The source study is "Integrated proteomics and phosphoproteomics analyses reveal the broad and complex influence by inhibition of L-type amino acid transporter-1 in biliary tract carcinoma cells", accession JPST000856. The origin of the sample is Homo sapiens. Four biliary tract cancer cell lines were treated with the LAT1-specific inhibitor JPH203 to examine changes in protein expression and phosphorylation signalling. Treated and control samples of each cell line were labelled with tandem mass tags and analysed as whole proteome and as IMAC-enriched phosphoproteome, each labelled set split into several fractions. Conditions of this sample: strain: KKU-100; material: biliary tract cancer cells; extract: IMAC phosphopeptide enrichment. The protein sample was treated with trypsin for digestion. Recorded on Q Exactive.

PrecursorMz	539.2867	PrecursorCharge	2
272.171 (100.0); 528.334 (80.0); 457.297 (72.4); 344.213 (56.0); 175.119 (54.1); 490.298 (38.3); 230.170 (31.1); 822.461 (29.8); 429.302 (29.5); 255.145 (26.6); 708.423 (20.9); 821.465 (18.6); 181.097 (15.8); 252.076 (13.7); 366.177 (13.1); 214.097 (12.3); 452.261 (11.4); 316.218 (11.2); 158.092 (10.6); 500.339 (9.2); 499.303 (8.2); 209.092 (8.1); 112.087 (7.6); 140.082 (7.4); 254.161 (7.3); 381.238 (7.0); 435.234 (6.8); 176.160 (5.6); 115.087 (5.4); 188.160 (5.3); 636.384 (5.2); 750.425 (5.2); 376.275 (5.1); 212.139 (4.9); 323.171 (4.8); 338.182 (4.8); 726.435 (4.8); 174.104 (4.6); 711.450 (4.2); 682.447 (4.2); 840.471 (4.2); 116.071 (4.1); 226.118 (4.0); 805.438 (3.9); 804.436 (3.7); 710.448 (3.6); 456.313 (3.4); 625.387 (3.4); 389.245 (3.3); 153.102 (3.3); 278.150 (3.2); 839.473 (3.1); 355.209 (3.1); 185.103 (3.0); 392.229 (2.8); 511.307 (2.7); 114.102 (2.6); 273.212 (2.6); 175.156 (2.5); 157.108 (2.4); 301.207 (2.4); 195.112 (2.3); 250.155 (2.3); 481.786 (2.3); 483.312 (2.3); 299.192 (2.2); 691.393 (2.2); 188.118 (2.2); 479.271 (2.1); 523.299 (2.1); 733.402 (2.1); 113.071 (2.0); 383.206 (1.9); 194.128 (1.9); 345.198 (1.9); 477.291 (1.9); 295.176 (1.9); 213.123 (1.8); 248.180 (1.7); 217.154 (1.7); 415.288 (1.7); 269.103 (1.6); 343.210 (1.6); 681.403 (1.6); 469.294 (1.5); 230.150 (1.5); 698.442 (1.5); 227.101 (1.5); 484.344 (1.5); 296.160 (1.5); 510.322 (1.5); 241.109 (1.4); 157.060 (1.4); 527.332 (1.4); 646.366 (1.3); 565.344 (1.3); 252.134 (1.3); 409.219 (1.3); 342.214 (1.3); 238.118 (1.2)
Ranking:
#1 [+229.1629]-NLAPT[+79.9663]PR [very strong]
Modifications: a TMT 6/10/11-plex tag on the N-terminus and phosphorylation on T5
Elemental formula: C41[13C]4H78N12[15N]O15P
Intensity explained: 65%
Bond coverage: 6 of 6
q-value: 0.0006
Organism: Homo sapiens
Measured neutral mass: 1076.559 Da
Order not fixed by the main ion series: none
Identified fragments:
  112.087 imm R-NH3
  157.108 y(1)-H2O
  158.092 y(1)-NH3
  175.119 y(1)
  230.170 tag ion
  254.161 y(2)-H2O
  255.145 y(2)-NH3
  272.171 y(2)
  316.218 a(1)
  344.213 b(1)
  355.209 y(3)-H3PO4
  429.302 a(2)
  452.261 y(4)-H3PO4
  457.297 b(2)
  490.298 parent-H3PO4++
  500.339 a(3)
  510.322 b(3)-H2O
  511.307 b(3)-NH3
  523.299 y(5)-H3PO4
  528.334 b(3)
  625.387 b(4)
  636.384 y(6)-H3PO4
  708.423 b(5)-H3PO4